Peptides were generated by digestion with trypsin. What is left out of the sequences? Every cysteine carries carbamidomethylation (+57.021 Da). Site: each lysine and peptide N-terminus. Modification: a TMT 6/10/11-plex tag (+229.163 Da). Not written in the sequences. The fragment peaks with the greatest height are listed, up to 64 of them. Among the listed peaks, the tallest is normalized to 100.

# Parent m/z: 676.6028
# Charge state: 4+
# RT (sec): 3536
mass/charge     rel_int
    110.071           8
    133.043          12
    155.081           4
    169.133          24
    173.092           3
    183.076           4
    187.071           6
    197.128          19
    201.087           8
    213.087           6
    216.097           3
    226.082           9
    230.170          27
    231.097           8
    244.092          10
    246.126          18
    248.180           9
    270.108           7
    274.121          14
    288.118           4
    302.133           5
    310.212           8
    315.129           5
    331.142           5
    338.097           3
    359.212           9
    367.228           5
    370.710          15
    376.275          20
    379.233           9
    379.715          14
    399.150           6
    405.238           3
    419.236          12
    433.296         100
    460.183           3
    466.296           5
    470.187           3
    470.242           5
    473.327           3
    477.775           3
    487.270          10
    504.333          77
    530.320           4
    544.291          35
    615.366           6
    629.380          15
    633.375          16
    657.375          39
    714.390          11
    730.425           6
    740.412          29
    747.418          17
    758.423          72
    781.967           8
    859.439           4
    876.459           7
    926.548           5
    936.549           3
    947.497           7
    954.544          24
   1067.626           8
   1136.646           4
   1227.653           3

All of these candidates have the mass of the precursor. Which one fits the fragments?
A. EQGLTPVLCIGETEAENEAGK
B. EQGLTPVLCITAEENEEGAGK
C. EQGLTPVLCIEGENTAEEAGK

Answer: A

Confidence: 99%
What each peak is: 376.28 = y1+, 433.30 = y2+, 504.33 = y3+, 633.38 = y4+, 747.42 = y5+, 876.46 = y6+, 947.50 = y7+, 359.21 = b1+, 487.27 = b2+, 544.29 = b3+, 657.38 = b4+, 758.42 = b5+, 954.54 = b7+, 1067.63 = b8+, 1227.65 = b9+, 615.37 = y4-H2O+, 859.44 = y6-NH3+, 470.24 = b2-NH3+, 740.41 = b5-H2O+, 629.38 = a4+, 730.43 = a5+, 926.55 = a7+, 169.13 = internal-PV-CO, 173.09 = internal-EA-CO, 183.08 = internal-EA-H2O, 187.07 = internal-GE, 197.13 = internal-PV, 201.09 = internal-EA, 213.09 = internal-ET-H2O, 216.10 = internal-EN-CO, 226.08 = internal-EN-H2O, 231.10 = internal-ET, 244.09 = internal-EN, 246.13 = internal-LC-CO, 270.11 = internal-GET-H2O, 274.12 = internal-LC, 288.12 = internal-GET, 302.13 = internal-TEA, 310.21 = internal-PVL, 315.13 = internal-AEN, 331.14 = internal-CIG, 460.18 = internal-CIGE, 133.04 = imm. C(cam), 230.17 = tag ion